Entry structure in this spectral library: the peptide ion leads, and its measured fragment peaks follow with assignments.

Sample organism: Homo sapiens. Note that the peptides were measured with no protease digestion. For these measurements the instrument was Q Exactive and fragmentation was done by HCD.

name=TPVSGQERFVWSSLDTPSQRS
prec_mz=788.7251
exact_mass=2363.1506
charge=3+
# M/Z	I	Annotation
675.3419	100	y(6)
1033.9989	89	y(18)(2+)
574.2943	64	y(5)
990.4833	61	y(9)
790.3653	56	y(7)
1083.5352	49	y(19)(2+)
171.1128	38	a(2)
199.1080	36	b(2)
1077.5133	32	y(10)
169.1337	27	int PV-28
298.1759	24	b(3)
903.4534	24	y(8)
1101.5668	23	b(10)
1263.6063	22	y(11)
1392.6465	15
1025.4917	15	y(18)-17(2+)
197.1284	14	int PV
631.3193	13
501.7539	13	b(9)(2+)
734.8607	12
1491.7303	11	y(13)-18
1024.9893	10	y(18)-18(2+)
280.1654	9	b(3)-18
557.2712	9	y(5)-17
1000.5250	8
1074.5369	8	y(19)-18(2+)
218.1136	8
804.4028	8
1159.5490	8
713.3525	8
1432.6626	8
385.2096	8	b(4)
551.2926	8	b(10)(2+)
558.2640	8
287.6511	7	y(5)(2+)
1073.5697	7	a(10)
1059.5111	7	y(10)-18
722.3538	7	b(13)-18(2+)
1492.7156	7	y(13)-17
644.3321	7	b(11)(2+)
962.4755	7	y(16)(2+)+i
477.2427	7	y(4)
1132.0585	7	y(20)(2+)
1306.6274	7
1002.5116	7	b(9)
537.2914	6
782.7245	6	precursor-18(3+)
1287.6460	6	b(11)
773.3712	6
757.4280	6
500.7687	6
981.4753	6	y(17)-18(2+)
1361.6171	6
972.4803	6	y(9)-18
1089.5311	6
284.1606	5	int PVS
833.4234	5	y(14)(2+)
173.1280	5
1493.6940	5
961.9779	5	y(16)(2+)
772.3607	5	y(7)-18
1091.5485	5
242.1498	5
1245.6053	5	y(11)-18
Estimated probability: 0.99

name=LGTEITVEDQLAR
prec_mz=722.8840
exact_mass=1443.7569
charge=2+
# M/Z	I	Annotation
931.4840	100	y(8)
133.0861	51
129.1025	45
122.0816	40
1044.5710	38	y(9)
731.3727	36	y(6)
830.4352	32	y(7)
487.2974	26	y(4)
383.1910	21	b(4)-18
110.0717	19
120.0811	19
401.2026	18	b(4)
177.1126	17
175.1194	15	y(1)
231.0976	15	int TE
136.0759	14
602.3167	13	y(5)
254.1497	13	b(3)-18
270.1082	11	int GTE-18
1173.5955	11	y(10)
173.1284	11	int TV-28
486.2931	11
171.1134	11	b(2)
213.0867	11	int TE-18
1045.5579	10
102.0553	9	E immonium
272.1607	9	b(3)
496.2717	8	b(5)-18
288.1184	8	int GTE
101.0714	8	Q immonium
914.4454	8	y(8)-17
326.1726	8	int TEI-18
344.1815	8	int TEI
476.1851	8
203.1033	7	int TE-28
565.2946	7
246.1562	7	y(2)
373.2070	6	a(4)
169.0984	6
159.0767	6	int GT
143.1174	6	a(2)
244.1643	6	a(3)
405.1473	6
103.4985	6
183.1487	6
357.1769	6	y(6)-18(2+)
365.1834	6
243.1350	6	int EI
277.5211	6
201.1236	5	int TV
248.6443	5
355.1930	5
650.9207	5
355.2317	5
656.3200	5
245.0768	5	int ED
103.6407	4
Estimated probability: 0.99

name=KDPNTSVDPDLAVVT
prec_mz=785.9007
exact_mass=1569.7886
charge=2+
# M/Z	I	Annotation
1253.6018	100	b(12)
1069.4775	97	b(10)
129.1025	83
857.3994	67	b(8)
219.1340	66	y(2)
627.3038	54	b(12)(2+)
618.2988	46	b(12)-18(2+)
122.0814	45
591.7850	42	b(11)(2+)
1352.6733	35	b(13)
213.0869	34	int DP
577.7879	28
199.1442	28	int VV
201.1232	24	y(2)-18
397.2083	23	int PDLA
171.1491	22	int VV-28
583.2793	22	b(11)-18(2+)+i
582.7817	21	b(11)-18(2+)
742.3723	20	b(7)
535.2432	20	b(10)(2+)
611.3046	20
614.2781	20	int PNTSVD
512.2341	20
326.1708	19	int PDL
328.1146	18	int DPD
1182.5620	18	b(11)
441.1990	15	int DPDL
1125.5068	14
313.1500	12	int PNT
1054.4630	12
609.2964	12
1236.6019	12
496.2790	11	int PDLAV
120.0653	11	y(1)
596.2737	11
212.1024	10	int PN
568.7722	10
230.1138	10
640.3347	9
556.2787	9
171.1126	9	int AV
677.3423	9	b(13)(2+)+i
613.3080	9
143.1176	9	int AV-28
643.3100	8	b(6)
668.3341	8
729.3118	8
724.3666	8	b(7)-18
300.1920	8	y(3)-18
244.1286	8	b(2)
110.0713	7
559.7623	7
1235.5928	7	b(12)-18
676.8391	7	b(13)(2+)
739.4020	7
925.4600	7
136.0754	6
667.8394	6	b(13)-18(2+)
1055.5083	6
139.2897	6
604.7988	6
883.4137	6
130.0495	6
1450.6938	5
Estimated probability: 0.99

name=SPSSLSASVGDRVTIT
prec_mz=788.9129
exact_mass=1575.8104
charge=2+
# M/Z	I	Annotation
1105.5836	100	y(11)
947.5143	51	y(9)
1018.5514	46	y(10)
761.4141	45	y(7)
185.0920	33	b(2)
341.1451	31	b(4)-18
454.2293	29	b(5)-18
157.0971	26	a(2)
860.4811	22	y(8)
1218.6665	22	y(12)
254.1134	21	b(3)-18
444.2447	20	a(5)
1392.7295	19	y(14)
359.1556	17	b(4)
323.1346	17
1305.6969	16	y(13)
272.1237	16	b(3)
472.2401	15	b(5)
589.3658	13	y(5)
663.8364	11	b(14)-18(2+)
426.2338	10
436.2189	10
122.0812	9
1087.5677	8	y(11)-18
236.1029	8
270.1445	8	int SSL-18
559.2734	8	b(6)
612.2986	7	b(7)-18
986.5242	7
523.2513	7
541.2578	7	b(6)-18
187.1441	7
1344.6765	6	b(14)
367.1985	6
215.1391	6	y(2)-18
233.1494	6	y(2)
122.8435	6
594.2860	6
672.8396	5	b(14)(2+)
385.2094	5	int PSSL
873.4376	5	b(10)
704.3931	5	y(6)
622.3152	4	b(13)(2+)
780.3995	4	precursor-17(2+)
1243.6368	4	b(13)
699.3249	4	b(8)-18
630.3092	4	b(7)
201.1237	4	int SL
745.4029	4	y(15)(2+)
779.9037	4	precursor-18(2+)
1144.5591	4	b(12)
288.1541	3	int SSL
481.2044	3
313.1497	3
828.4544	3
572.7861	3	b(12)(2+)
798.4001	3	b(9)-18
654.8326	3
226.1184	3
1326.6678	3	b(14)-18
642.3562	3
1033.5244	3
357.2156	3
463.1943	3
Estimated probability: 0.99